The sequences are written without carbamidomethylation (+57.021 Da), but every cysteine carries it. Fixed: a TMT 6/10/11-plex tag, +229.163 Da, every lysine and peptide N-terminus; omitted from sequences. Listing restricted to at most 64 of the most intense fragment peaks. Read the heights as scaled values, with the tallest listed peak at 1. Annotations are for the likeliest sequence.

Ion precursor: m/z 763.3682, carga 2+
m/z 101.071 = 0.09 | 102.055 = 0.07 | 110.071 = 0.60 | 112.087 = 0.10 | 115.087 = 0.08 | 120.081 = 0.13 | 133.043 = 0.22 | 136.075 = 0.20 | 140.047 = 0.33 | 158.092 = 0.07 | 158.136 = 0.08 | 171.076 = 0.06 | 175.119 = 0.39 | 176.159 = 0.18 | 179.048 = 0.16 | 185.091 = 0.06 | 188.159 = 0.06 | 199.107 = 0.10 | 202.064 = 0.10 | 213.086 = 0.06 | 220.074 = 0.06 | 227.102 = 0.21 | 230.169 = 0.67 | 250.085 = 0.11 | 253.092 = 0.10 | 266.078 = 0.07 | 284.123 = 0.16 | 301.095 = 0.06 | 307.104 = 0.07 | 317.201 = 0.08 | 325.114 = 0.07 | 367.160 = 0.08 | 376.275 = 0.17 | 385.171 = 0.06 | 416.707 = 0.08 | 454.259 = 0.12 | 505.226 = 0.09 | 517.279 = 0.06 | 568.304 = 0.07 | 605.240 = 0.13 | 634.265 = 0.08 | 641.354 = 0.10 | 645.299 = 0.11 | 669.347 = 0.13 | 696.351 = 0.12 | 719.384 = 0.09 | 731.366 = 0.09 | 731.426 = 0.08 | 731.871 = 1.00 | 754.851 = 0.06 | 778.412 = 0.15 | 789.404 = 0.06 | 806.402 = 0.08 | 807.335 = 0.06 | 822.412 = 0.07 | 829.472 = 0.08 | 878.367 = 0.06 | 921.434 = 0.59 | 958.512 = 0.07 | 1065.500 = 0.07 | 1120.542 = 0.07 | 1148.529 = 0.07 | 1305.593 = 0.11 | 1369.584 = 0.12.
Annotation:
| m/z | ion |
|---|---|
| 175.119 | y1 |
| 719.384 | y6 |
| 807.335 | b5 |
| 878.367 | b6 |
| 158.092 | y1-17 |
| 754.851 | precursor-17^2+ |
| 112.087 | immonium R-17 |
| 133.043 | immonium C(cam) |
| 230.169 | whole tag |
Likeliest peptide: MDDTDALICSR
ID confidence: tentative
Observed mass: 1524.722 Da

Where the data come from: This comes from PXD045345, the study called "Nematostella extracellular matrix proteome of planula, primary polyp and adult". The sample originates from Nematostella vectensis. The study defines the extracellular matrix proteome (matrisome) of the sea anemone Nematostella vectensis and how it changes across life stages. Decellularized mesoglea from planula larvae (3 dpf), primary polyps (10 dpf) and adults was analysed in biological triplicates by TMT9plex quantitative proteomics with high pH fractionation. The sample: material: decellularized mesoglea (extracellular matrix). The digest was prepared with trypsin. Note that the instrument was Q Exactive.